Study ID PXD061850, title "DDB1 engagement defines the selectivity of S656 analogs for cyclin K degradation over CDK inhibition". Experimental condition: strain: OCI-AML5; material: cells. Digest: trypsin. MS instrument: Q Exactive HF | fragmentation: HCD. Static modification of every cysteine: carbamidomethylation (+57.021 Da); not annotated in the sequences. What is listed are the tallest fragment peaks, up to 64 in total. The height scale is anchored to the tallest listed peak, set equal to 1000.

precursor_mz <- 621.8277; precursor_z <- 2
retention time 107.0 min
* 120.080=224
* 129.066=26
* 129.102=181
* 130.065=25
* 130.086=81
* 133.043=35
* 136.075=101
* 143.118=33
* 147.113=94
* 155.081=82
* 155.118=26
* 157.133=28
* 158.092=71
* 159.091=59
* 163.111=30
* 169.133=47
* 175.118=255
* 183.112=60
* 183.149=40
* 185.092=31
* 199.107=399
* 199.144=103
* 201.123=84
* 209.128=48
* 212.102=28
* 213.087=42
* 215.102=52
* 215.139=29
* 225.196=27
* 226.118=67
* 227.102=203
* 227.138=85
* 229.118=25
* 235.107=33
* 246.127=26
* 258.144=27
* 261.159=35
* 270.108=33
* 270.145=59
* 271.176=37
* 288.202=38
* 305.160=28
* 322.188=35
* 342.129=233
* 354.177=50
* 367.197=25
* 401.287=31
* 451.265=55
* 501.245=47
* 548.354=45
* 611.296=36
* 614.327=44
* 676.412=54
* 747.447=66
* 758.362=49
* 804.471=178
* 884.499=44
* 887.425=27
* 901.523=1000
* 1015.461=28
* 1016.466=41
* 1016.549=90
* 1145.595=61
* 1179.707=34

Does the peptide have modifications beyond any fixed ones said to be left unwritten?
No.

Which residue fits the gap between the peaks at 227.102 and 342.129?
Difference 115.027, in line with aspartate (D) (residue mass 115.027).

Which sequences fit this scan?
PEDPGAQFLIR - near certain

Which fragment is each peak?
y1 = 175.118; y2 = 288.202; y3 = 401.287; y4 = 548.354; y5 = 676.412; y6 = 747.447; y7 = 804.471; y8 = 901.523; y8++ = 451.265; y9 = 1016.549; y10 = 1145.595; b2 = 227.102; b3 = 342.129; y1-NH3 = 158.092; y2-NH3 = 271.176; y8-NH3 = 884.499; a2 = 199.107; internal GA = 129.066; internal PG = 155.081; internal DP-CO = 185.092; internal DP = 213.087; internal PGA = 226.118; internal FL = 261.159; internal DPG = 270.108; internal PGAQ = 354.177; internal PGAQF = 501.245; internal PGAQFL = 614.327; F immonium = 120.080

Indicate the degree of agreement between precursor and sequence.
The m/z should be 621.8275 in theory, so the error is +0.3 ppm.

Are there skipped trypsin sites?
Missed cleavages: none.